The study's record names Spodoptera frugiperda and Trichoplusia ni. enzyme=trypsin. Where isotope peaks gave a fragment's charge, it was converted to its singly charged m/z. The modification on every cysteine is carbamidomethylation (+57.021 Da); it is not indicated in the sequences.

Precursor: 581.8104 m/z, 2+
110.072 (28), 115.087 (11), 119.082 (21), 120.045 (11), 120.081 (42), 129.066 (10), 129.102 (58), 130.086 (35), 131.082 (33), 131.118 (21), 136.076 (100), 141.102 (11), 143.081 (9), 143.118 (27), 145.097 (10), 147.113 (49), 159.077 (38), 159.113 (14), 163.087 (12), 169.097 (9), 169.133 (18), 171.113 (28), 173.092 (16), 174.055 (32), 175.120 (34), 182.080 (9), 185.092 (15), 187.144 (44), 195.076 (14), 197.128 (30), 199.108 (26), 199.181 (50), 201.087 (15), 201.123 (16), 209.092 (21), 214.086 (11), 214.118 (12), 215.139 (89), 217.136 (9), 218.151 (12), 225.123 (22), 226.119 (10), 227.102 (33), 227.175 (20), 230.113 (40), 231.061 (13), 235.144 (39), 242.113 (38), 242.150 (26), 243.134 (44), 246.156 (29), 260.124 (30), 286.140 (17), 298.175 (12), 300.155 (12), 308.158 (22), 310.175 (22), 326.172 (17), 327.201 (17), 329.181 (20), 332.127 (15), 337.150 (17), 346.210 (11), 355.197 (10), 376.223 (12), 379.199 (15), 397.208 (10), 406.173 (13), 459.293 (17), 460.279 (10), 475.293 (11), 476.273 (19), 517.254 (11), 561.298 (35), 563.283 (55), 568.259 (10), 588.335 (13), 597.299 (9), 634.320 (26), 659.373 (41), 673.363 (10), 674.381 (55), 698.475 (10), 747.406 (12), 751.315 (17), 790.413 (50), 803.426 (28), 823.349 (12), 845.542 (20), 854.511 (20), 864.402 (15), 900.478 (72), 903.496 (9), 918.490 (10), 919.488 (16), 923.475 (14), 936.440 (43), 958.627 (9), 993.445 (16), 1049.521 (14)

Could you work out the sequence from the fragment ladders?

The precursor sits at m/z 581.8104 with charge 2+, so the neutral mass is 1161.606 Da.

In the y series, reading runs from the C-terminus and begins at water plus a proton (19.018):
y1 147.113: +128.095 = K
y2 218.151: +71.038 = A
y3 346.210: +128.059 = Q
y4 459.293: +113.083 = L/I
y5 588.335: +129.042 = E
y6 659.373: +71.038 = A
y7 790.413: +131.040 = M
y8 903.496: +113.083 = L/I
Interval from the last y ion to the full peptide (MH+): 259.12 = possibly C(+57.02) + V, or K + M, or M + Q

Here is the b series, read from the N-terminus and starting from a proton (1.007):
b2 159.077: +158.070 = possibly A + S, or G + T
b3 260.124: +101.047 = T

That gives <158.070>TLMAELQAK; these steps do not settle the rest. Read L as L or I.

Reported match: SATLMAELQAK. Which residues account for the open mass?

The gap of 158.070 is SA, calculated 158.069.
Whole peptide: calculated 1161.606 Da, measured 1161.606.

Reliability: 0.99
Annotated peaks: 129.102 [y1-H2O], 790.413 [y7], 147.113 [y1], 659.373 [y6], 159.077 [b2], 242.113 [b3-H2O], 130.086 [y1-NH3], 131.082 [a2], 260.124 [b3], 329.181 [y3-NH3], 459.293 [y4], 201.123 [y2-NH3], 588.335 [y5], 218.151 [y2], 346.210 [y3], 355.197 [b4-H2O], 903.496 [y8]